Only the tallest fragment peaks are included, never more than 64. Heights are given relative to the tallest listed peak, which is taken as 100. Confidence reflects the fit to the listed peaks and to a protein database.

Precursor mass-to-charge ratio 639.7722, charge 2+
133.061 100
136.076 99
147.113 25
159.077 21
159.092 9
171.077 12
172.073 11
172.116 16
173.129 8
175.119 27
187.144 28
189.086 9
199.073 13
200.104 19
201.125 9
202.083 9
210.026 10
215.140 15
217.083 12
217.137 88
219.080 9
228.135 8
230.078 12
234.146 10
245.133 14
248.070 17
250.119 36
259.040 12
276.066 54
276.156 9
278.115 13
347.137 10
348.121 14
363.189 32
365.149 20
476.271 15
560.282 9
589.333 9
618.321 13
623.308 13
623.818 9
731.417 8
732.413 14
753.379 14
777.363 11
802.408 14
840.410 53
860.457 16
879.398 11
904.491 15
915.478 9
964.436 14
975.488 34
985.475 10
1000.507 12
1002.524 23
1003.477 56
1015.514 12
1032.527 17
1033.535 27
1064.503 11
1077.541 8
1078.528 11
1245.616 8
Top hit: DC(+57.02)YSNYLSEK [very strong]
Chemical formula: C54H79N13O21S
Mass error: +5.0 ppm
Intensity explained: 31%
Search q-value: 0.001
Peak assignments: 136.076: Y immonium, 147.113: y1+, 248.070: a2+, 276.066: b2+, 276.156: y2+, 347.137: int YSN-H2O, 363.189: y3+, 365.149: int YSN, 476.271: y4+, 753.379: y6+, 840.410: y7+, 1003.477: y8+

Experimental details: Sample details: organism: Plasmodium falciparum; strain: NF54; extract: streptavidin pull-down of biotinylated proteins; method: nanoLC-MS/MS Orbitrap Exploris 480 DDA positive mode. Digest: trypsin. Precursors were fragmented using HCD.